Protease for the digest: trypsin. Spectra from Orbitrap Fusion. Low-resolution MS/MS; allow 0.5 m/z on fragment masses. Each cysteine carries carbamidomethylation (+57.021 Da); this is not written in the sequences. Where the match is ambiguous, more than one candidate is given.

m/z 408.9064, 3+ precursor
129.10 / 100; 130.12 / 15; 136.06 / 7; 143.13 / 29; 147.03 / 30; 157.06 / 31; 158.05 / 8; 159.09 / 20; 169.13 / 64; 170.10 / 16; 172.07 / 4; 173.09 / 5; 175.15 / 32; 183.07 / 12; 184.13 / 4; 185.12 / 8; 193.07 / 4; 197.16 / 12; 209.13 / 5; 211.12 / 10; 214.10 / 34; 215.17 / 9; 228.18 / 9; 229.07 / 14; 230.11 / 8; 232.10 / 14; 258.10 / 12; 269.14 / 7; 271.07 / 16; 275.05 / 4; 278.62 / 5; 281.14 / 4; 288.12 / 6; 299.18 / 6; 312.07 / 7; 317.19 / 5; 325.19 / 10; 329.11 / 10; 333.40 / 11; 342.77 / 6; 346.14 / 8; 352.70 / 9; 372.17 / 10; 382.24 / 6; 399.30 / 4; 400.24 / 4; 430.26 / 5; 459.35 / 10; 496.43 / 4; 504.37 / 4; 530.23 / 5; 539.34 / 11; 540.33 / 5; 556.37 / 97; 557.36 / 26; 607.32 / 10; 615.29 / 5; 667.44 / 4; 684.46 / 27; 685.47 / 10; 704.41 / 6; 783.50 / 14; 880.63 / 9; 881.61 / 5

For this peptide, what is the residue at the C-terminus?
R, that is, arginine.

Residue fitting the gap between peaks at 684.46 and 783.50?
Observed 99.04, residue mass 99.07, matched to valine (V).

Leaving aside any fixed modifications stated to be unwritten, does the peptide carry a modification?
No, none to report.

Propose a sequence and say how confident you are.
SSGIPVKPLNGR (0.99)

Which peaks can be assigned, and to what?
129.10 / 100 unassigned; 130.12 / 15 unassigned; 136.06 / 7 unassigned; 143.13 / 29 unassigned; 147.03 / 30 a2; 157.06 / 31 b2-H2O or y1-H2O; 158.05 / 8 unassigned; 159.09 / 20 unassigned; 169.13 / 64 unassigned; 170.10 / 16 unassigned; 172.07 / 4 unassigned; 173.09 / 5 unassigned; 175.15 / 32 y1; 183.07 / 12 unassigned; 184.13 / 4 unassigned; 185.12 / 8 unassigned; 193.07 / 4 unassigned; 197.16 / 12 unassigned; 209.13 / 5 unassigned; 211.12 / 10 unassigned; 214.10 / 34 b3-H2O or y2-H2O; 215.17 / 9 unassigned; 228.18 / 9 unassigned; 229.07 / 14 y6+++; 230.11 / 8 unassigned; 232.10 / 14 b3 or y2; 258.10 / 12 unassigned; 269.14 / 7 unassigned; 271.07 / 16 b6++; 275.05 / 4 unassigned; 278.62 / 5 unassigned; 281.14 / 4 unassigned; 288.12 / 6 unassigned; 299.18 / 6 unassigned; 312.07 / 7 unassigned; 317.19 / 5 a4; 325.19 / 10 unassigned; 329.11 / 10 unassigned; 333.40 / 11 unassigned; 342.77 / 6 y6++; 346.14 / 8 y3; 352.70 / 9 unassigned; 372.17 / 10 unassigned; 382.24 / 6 unassigned; 399.30 / 4 unassigned; 400.24 / 4 unassigned; 430.26 / 5 unassigned; 459.35 / 10 y4; 496.43 / 4 unassigned; 504.37 / 4 unassigned; 530.23 / 5 unassigned; 539.34 / 11 y5-NH3; 540.33 / 5 y5-NH3 iso1; 556.37 / 97 y5; 557.36 / 26 y5 iso1; 607.32 / 10 unassigned; 615.29 / 5 unassigned; 667.44 / 4 y6-NH3; 684.46 / 27 y6; 685.47 / 10 y6 iso1; 704.41 / 6 unassigned; 783.50 / 14 y7; 880.63 / 9 y8; 881.61 / 5 y8 iso1

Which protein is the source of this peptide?
Neuron navigator 1 (Nav1, D4A5I4), residues 914 to 925; it is shared, with other genes numbering 1.

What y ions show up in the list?
y1, y3, y4, y5, y6, y7 and y8.

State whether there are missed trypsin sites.
Count: 0.